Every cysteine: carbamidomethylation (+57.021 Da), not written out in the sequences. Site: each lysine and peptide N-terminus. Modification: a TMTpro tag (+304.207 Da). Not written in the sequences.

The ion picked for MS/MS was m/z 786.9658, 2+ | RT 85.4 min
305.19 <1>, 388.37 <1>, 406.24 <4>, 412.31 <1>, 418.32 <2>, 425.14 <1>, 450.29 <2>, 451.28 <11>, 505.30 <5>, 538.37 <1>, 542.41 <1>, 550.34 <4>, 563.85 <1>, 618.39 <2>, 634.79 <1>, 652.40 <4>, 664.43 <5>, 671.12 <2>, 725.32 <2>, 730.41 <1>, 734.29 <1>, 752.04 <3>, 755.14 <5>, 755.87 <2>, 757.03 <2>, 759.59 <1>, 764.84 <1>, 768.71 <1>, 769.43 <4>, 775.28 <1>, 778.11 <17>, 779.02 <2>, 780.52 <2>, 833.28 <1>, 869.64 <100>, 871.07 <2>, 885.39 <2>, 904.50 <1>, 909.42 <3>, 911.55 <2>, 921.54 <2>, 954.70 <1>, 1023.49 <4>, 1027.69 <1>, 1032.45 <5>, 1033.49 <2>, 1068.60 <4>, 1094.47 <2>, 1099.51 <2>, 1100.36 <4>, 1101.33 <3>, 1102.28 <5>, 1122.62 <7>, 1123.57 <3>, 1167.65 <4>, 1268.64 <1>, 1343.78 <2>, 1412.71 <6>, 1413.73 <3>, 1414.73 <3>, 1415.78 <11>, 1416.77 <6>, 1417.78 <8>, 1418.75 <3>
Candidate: TVFQENVK (0.99)
Modifications: only the fixed ones
Formula: C59[13C]14H119N13[15N]4O20
Calculated monoisotopic mass: 1571.9168 Da
Error: +0.1 ppm
Matched intensity: 26%
Bond coverage: 6 of 7
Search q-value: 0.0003
Species: Homo sapiens
Measured neutral mass: 1571.917 Da
Identified fragments:
ion	m/z
b1+	406.24
y1+	451.28
b2+	505.30
y2+	550.34
b3+	652.40
y3+	664.43
parent-H2O++	778.11
b5+	909.42
y5+	921.54
b6+	1023.49
y6+	1068.60
b7+	1122.62
b7+ iso1	1123.57
y7+	1167.65

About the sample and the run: Organism of origin: Homo sapiens. Recorded for this sample: strain: HEK293; material: streptavidin pulldown of cell lysate; extract: biotinylated proteins (BASU proximity labelling, streptavidin enrichment); mixed conditions: ZIKV sfRNA-BoxB or control RNA motif, Zika virus or mock infection. The proteins underwent trypsin digestion. Which instrument and fragmentation? Q Exactive HF and CID. Fragment tolerance: 0.5 m/z.